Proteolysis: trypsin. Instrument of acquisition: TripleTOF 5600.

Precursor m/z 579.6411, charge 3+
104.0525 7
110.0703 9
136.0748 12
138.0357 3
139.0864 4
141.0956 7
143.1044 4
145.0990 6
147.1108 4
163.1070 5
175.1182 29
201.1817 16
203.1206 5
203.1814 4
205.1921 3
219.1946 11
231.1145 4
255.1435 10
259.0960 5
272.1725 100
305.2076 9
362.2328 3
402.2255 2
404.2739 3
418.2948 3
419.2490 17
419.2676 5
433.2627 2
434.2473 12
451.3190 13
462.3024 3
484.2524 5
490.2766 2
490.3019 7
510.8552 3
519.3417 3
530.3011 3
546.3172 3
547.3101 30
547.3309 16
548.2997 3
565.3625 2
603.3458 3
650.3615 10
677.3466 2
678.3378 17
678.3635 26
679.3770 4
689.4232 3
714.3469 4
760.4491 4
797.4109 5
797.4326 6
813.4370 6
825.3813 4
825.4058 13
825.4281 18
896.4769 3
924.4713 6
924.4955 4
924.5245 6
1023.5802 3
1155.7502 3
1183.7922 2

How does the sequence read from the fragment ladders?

Converting the precursor at m/z 579.6411 (3+) to neutral mass gives 1735.901 Da.

Reading the y ions from the C-terminus, with water plus a proton (19.018) as the start:
y1 175.1182: +156.1004 = R
y2 272.1725: +97.0543 = P
y4 484.2524: +212.0799 = possibly D + P (order not shown)
y6 714.3469: +230.0945 = possibly E + T, or M + V (order not shown)
Spacing between the final y ion and MH+: 1022.56 = residues not identified by this step

From the N-terminus, the b series, with one proton (1.007) as its origin:
b1 419.2490: +418.2417 = N with the terminal +304.21
b2 490.3019: +71.0529 = A
b3 547.3101: +57.0082 = G
b4 678.3635: +131.0534 = M
b5 825.4281: +147.0646 = F
b6 924.4955: +99.0674 = V
b7 1023.5802: +99.0847 = V

The steps fix (itraq8)-NAGMFVV(230.0945 Da)(212.0799 Da)PR, where a mass stands for residues that they leave open.

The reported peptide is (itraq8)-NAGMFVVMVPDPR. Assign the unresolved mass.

MV weighs 230.109, for the gap of 230.0945.
PD weighs 212.080, for the gap of 212.0799.
The whole peptide comes to 1735.906 Da, against 1735.901 measured.

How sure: 99%
Assigned peaks:
104.05  Imm-M
175.12  y1
255.14  y2-NH3
272.17  y2
419.25  b1
462.30  a2
484.25  y4
490.30  b2
547.31  b3
650.36  a4
678.36  b4
714.35  y6
797.43  a5
813.44  y7
825.43  b5
924.50  b6
1023.58  b7